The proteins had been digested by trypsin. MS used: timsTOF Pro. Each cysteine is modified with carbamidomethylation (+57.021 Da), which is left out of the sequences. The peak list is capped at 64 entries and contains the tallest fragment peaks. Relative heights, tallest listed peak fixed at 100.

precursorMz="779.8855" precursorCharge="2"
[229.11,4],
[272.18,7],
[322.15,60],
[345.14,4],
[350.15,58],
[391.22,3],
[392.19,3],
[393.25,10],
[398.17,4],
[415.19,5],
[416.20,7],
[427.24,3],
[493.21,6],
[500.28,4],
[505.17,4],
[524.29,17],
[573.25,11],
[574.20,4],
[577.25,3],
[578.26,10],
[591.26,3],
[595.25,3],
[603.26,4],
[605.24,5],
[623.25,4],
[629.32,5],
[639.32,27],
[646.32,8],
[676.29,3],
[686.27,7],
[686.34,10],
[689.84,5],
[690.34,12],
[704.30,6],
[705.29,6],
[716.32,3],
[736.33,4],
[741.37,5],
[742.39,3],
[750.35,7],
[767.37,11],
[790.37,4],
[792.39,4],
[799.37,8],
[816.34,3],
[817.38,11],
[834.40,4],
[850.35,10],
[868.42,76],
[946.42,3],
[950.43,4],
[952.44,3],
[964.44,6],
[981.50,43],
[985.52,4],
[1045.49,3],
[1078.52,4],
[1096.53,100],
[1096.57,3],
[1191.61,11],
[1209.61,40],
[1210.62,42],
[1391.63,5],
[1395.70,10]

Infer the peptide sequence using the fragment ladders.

The precursor at m/z 779.8855, charge 2+, has a neutral mass of 1557.756 Da.

y series from the C-terminal end, starting value H2O + H+ (19.018):
y? 393.25: +374.23 = a gap, left open
y? 524.29: +131.04 = M
y? 639.32: +115.03 = D
y? 767.37: +128.05 = Q
y? 868.42: +101.05 = T
y? 981.50: +113.08 = L/I
y? 1096.53: +115.03 = D
y? 1209.61: +113.08 = L/I
y? 1395.70: +186.09 = W
The gap from the last y ion to the whole peptide (MH+) is 163.06, which corresponds to Y

b series, read from the N-terminus, starting from a proton (1.007):
b2 350.15: +349.14 = a gap, perhaps W + Y
b4 578.26: +228.11 = a gap, perhaps D + L/I, or E + V, or M + P
b6 792.39: +214.13 = a gap, perhaps L/I + T

Partial sequence: YWLDLTQDM{374.23}. L is written for L/I.

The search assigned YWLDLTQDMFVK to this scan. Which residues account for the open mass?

374.23 = FVK (calculated 374.232)
Total: 1557.754 Da calculated, 1557.756 Da from the precursor.

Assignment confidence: 99%
Ion assignments: 393.25 (y3) | 524.29 (y4) | 639.32 (y5) | 767.37 (y6) | 868.42 (y7) | 981.50 (y8) | 1096.53 (y9) | 1209.61 (y10) | 1395.70 (y11) | 350.15 (b2) | 578.26 (b4) | 792.39 (b6) | 750.35 (y6-NH3) | 1078.52 (y9-H2O) | 1191.61 (y10-H2O) | 689.84 (y11-NH3^2) | 322.15 (a2) | 345.14 (internal TQD) | 415.19 (internal WLD) | 493.21 (internal DMFV) | 1210.62 (y10+i)